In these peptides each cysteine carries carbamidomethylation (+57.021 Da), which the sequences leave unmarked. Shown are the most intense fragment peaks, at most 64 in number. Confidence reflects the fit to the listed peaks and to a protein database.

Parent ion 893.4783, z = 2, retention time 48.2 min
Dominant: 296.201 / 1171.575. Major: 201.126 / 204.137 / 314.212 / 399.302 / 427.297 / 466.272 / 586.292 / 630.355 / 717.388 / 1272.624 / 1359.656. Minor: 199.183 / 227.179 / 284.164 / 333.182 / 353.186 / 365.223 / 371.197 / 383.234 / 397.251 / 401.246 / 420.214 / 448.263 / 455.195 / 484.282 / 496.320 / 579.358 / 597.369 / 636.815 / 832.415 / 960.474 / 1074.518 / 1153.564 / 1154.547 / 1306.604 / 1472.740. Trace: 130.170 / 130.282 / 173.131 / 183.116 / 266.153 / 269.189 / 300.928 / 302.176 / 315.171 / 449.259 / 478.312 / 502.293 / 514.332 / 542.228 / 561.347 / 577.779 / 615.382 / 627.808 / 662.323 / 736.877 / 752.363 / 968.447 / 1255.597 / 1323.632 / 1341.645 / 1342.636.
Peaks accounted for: 1171.58 is y11 | 296.20 is b3-H2O | 314.21 is b3 | 1359.66 is y13 | 630.36 is y6 | 586.29 is y11^2+ | 1272.62 is y12 | 201.13 is b2 | 717.39 is y7 | 399.30 is a4 | 204.14 is y2 | 427.30 is b4 | 420.21 is y4 | 1472.74 is y14 | 284.16 is int. IST-H2O | 636.82 is y12^2+ | 199.18 is int. II-CO | 832.42 is y8 | 597.37 is b6-H2O | 227.18 is int. II | 1154.55 is y11-NH3 | 1074.52 is y10 | 333.18 is y3 | 1153.56 is y11-H2O | 401.25 is int. SIIS | 960.47 is y9 | 496.32 is b5-H2O | 455.20 is int. PNQD | 627.81 is y12-H2O^2+ | 173.13 is a2 | 1342.64 is y13-NH3 | 736.88 is y14^2+ | 514.33 is b5 | 315.17 is y3-H2O | 542.23 is int. PNQDS | 183.12 is b2-H2O | 1341.65 is y13-H2O | 615.38 is b6 | 302.18 is int. IST | 577.78 is y11-NH3^2+ | 1255.60 is y12-NH3
Suggested sequence: LSIISTPNQDSPLSEGK
Estimated confidence: almost certain
Other contenders: -
Chemical formula: C76H128N20O29
Calculated monoisotopic mass: 1784.9156 Da
Bond coverage: 13 of 16
Precursor neutral mass: 1784.942 Da
Order not shown by the fragments: L1-S2, P12-L13, G16-K17

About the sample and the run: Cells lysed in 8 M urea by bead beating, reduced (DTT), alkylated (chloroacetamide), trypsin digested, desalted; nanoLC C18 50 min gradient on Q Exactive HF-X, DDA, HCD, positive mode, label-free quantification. Conditions of this sample: material: bacterial cells; medium: meat simulation medium; time: exponential growth phase. The proteins had been digested by trypsin. Spectra were acquired by HCD fragmentation; the instrument was Q Exactive HF-X.